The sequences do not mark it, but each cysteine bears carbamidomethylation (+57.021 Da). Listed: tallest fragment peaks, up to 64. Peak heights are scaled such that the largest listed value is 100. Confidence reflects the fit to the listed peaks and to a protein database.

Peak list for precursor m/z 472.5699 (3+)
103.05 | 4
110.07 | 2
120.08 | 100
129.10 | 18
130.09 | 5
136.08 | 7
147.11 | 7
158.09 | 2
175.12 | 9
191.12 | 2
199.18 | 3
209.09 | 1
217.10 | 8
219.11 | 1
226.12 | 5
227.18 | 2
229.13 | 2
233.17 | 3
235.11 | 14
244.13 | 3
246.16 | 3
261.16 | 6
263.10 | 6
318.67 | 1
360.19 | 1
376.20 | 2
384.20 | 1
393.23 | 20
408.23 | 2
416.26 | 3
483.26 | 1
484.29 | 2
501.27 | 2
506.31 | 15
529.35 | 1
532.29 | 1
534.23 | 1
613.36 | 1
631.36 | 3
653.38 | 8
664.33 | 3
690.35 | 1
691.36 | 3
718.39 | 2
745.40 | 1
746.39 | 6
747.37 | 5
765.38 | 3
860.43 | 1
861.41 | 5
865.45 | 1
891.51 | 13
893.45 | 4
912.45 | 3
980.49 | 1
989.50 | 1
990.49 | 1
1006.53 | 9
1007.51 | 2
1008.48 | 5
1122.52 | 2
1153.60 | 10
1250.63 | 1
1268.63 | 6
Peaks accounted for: 120.08 F immonium | 129.10 y1-H2O | 235.11 a2 | 891.51 y7 | 1153.60 y9 | 1006.53 y8 | 147.11 y1 | 263.10 b2 | 1268.63 y10 | 261.16 y2 | 1008.48 b8 | 130.09 y1-NH3 | 244.13 y2-NH3 | 408.23 y3 | 484.29 internal-DRVL | 989.50 y8-NH3 | 980.49 a8 | 1250.63 y10-H2O | 534.23 internal-FN(+0.98)DR
Potential peptides: {"FDFN(+0.98)DRVLFNK": "almost certain, 99%"}
PTMs: deamidation on N4 | Elemental formula: C66H94N16O19 | Error: -0.2 ppm | Matched intensity: 57% | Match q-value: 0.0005 | Organism: Trypanosoma brucei | Residues whose order the peaks leave open: D5-L8

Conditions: Organism(s): Trypanosoma brucei. Sample conditions: material: cells; time: bloodstream form. Enzyme used for proteolysis: trypsin. Instrument for these spectra: Q Exactive. The software merged each recognised isotope cluster into one peak at charge 1.